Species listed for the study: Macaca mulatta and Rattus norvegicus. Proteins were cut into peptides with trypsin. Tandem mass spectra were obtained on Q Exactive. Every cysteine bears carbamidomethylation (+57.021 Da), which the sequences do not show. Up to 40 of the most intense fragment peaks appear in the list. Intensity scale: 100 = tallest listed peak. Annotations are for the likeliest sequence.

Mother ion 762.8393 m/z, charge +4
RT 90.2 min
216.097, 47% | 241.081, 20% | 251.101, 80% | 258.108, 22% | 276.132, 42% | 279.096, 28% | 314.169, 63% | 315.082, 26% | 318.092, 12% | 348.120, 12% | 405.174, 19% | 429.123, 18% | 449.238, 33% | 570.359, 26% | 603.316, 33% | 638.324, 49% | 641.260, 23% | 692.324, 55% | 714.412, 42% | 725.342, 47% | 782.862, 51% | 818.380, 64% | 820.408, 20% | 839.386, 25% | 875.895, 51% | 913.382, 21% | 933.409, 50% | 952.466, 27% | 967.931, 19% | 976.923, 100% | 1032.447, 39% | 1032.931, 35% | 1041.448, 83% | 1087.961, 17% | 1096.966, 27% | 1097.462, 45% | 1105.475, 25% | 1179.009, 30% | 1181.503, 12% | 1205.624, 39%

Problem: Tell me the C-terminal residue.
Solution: It is lysine (K).

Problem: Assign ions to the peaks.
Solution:
| m/z | ion |
|---|---|
| 216.097 | int. SQ |
| 251.101 | int. YS |
| 258.108 | int. QE |
| 276.132 | int. QF |
| 279.096 | int. DY |
| 314.169 | b3 |
| 318.092 | int. SDD |
| 405.174 | int. FQE |
| 570.359 | y5 |
| 603.316 | y11 2+ |
| 692.324 | b6 |
| 714.412 | y7 |
| 782.862 | y14 2+ |
| 818.380 | y15 2+ |
| 839.386 | b7 |
| 875.895 | y16 2+ |
| 933.409 | y17 2+ |
| 976.923 | y18 2+ |
| 1032.447 | y19-H2O 2+ |
| 1032.931 | y19-NH3 2+ |
| 1041.448 | y19 2+ |
| 1096.966 | y20-NH3 2+ |
| 1097.462 | y20-NH3 2+ 13C |
| 1105.475 | y20 2+ |
| 1179.009 | y21 2+ |
| 1205.624 | y11 |

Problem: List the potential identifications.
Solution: VVDYSQFQESDDADEDYGRDSGPPTKK
Match probability: 0.99

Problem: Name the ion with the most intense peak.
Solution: Peak at m/z 976.923, assigned y18 2+: the last 18 residues (SDDADEDYGRDSGPPTKK), charge 2+.

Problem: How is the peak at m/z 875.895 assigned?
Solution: m/z 875.895, ion y16 2+, the last 16 residues (DADEDYGRDSGPPTKK), charge 2+.

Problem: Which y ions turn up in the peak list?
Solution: y5, y7, y11, y14, y15, y16, y17, y18, y19, y20 and y21.

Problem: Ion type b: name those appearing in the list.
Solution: b3, b6 and b7.